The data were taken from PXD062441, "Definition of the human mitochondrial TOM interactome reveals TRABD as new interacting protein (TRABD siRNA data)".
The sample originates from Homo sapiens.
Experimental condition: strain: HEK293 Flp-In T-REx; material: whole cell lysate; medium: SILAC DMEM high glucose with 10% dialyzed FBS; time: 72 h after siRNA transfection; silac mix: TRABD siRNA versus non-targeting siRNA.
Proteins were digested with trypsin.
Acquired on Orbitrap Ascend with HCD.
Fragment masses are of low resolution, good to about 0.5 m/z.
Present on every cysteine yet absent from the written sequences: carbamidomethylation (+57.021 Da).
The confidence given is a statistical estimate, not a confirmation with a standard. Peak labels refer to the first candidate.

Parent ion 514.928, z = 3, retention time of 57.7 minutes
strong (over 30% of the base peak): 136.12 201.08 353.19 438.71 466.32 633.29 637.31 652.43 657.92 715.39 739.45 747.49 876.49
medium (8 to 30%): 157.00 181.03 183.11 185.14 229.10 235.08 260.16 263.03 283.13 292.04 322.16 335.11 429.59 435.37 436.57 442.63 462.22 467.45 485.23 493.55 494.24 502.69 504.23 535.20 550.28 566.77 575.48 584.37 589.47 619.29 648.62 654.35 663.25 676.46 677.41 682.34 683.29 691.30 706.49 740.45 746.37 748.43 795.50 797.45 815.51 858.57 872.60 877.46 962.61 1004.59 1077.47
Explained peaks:
ion	m/z
imm Y	136.12
y1	185.14
a2	201.08
b2	229.10
y3	353.19
y7 2+	438.71
y4	466.32
y4 isotope	467.45
y8 2+	502.69
y9 2+	584.37
y5	652.43
y10 2+	657.92
y11 2+	715.39
y6	739.45
y6 isotope	740.45
y7	876.49
y7 isotope	877.46
y8	1004.59
b8	1077.47
Candidate sequences:
- LDFYQHSWLPAR[+10.0083]: 99%
Modifications: a heavy SILAC label on R12
Cleavages seen: 10 of 11
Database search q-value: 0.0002
Measured neutral mass: 1541.762 Da